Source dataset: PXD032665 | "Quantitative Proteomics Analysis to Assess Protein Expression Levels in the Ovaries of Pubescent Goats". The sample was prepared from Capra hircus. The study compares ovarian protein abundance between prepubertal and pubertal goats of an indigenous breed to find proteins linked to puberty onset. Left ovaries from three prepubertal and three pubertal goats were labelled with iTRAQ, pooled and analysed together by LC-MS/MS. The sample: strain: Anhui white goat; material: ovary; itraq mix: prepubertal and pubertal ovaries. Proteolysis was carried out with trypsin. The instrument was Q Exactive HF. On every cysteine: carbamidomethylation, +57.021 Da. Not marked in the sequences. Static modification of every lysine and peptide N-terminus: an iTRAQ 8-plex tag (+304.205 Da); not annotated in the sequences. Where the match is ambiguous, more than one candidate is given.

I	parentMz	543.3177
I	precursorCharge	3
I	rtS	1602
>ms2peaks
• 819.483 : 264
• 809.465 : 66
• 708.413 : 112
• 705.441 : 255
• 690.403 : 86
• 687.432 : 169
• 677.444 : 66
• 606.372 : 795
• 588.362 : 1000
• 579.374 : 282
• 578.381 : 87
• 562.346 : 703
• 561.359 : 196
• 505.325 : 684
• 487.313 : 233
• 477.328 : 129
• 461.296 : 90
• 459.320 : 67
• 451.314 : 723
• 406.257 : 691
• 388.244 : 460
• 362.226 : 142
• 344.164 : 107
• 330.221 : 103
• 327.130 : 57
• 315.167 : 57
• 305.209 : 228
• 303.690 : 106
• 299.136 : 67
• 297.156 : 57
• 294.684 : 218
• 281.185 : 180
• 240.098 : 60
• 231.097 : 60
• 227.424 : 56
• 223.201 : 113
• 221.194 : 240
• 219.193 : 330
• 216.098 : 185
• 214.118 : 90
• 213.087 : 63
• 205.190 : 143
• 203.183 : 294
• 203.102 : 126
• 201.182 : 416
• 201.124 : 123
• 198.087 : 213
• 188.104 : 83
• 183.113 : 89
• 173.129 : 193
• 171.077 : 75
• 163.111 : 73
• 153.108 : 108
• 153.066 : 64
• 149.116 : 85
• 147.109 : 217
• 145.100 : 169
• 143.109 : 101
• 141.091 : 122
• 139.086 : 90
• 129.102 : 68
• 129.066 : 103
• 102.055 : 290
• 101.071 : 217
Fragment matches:
imm. Q	101.071
imm. E	102.055
VT-CO internal	173.129
VT-H2O internal	183.113
NT-H2O internal	198.087
VT internal	201.124
TE-CO internal	203.102
TE-H2O internal	213.087
VN internal	214.118
NT internal	216.098
TE internal	231.097
TVN-H2O internal	297.156
tag ion	305.209
TVN internal	315.167
b1	406.257
y1	451.314
a2	477.328
b2-H2O	487.313
b2	505.325
y2-H2O	561.359
y2-NH3	562.346
a3	578.381
y2	579.374
b3-H2O	588.362
b3	606.372
a4	677.444
b4-H2O	687.432
y3-H2O	690.403
b4	705.441
y3	708.413
y4	809.465
b5	819.483
Rank 1: TVTVNTEQK
Assignment confidence: very high
Alternatives: -
PTMs: only the fixed ones; Formula: C56[13C]14H122N18[15N]2O23; Monoisotopic mass: 1626.9402 Da; Intensity explained: 65%; Backbone bonds with an ion: 8 of 8; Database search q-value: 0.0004; Protein match: Myosin light chain kinase, smooth muscle (MYLK, A0A452ET89); Residues: 1433-1441; Precursor neutral mass: 1626.931 Da; Residues whose order the peaks leave open: none